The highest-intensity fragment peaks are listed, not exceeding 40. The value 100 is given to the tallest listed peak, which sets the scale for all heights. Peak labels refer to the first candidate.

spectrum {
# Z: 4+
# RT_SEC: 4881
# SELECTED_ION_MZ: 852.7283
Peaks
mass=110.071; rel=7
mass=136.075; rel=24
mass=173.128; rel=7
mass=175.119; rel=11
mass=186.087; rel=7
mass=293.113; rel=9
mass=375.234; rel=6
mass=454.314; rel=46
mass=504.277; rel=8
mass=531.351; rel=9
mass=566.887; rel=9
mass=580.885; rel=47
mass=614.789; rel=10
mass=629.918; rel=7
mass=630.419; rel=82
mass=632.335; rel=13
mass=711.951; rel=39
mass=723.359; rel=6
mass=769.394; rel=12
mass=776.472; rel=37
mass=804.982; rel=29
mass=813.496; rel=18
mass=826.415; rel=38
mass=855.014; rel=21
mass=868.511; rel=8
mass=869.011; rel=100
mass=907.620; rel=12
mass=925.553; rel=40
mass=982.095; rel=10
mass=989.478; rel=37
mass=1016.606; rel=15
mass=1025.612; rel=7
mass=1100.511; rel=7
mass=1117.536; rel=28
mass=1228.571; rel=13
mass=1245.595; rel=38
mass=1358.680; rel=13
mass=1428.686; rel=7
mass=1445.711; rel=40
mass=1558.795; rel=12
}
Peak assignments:
175.12 y1
375.23 y3
504.28 y4
632.34 y5
769.39 y6
826.42 y7
989.48 y8
1117.54 y9
1245.60 y10
1358.68 y11
1445.71 y12
723.36 y12 2+
1558.80 y13
907.62 b3
454.31 b3 2+
531.35 b5 2+
580.89 b6 2+
630.42 b7 2+
711.95 b8 2+
776.47 b9 2+
804.98 b10 2+
869.01 b11 2+
925.55 b12 2+
982.10 b13 2+
1025.61 b14 2+
1100.51 y9-NH3
1228.57 y10-NH3
614.79 y10-NH3 2+
1428.69 y12-NH3
1016.61 b14-H2O 2+
186.09 internal GQ
293.11 internal YE
110.07 imm(H)
136.08 imm(Y)
Plausible peptides:
1) (tmtpro)-GLK(tmtpro)PGVVYEGQLISIQQYGHQEVTR [99%]
Molecular formula: C141[13C]14H249N37[15N]4O44; Matched intensity: 92%; Cleavages seen: 20 of 24; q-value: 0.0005; Source protein: Fibronectin (FN1, P02751); Position in protein: 670-694; Stretches of unproven order: G1-K3, P4-G5, V23-T24

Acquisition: Species sampled: Homo sapiens. Protein digestion was performed with trypsin. MS/MS on Orbitrap Exploris 480, fragmentation by HCD.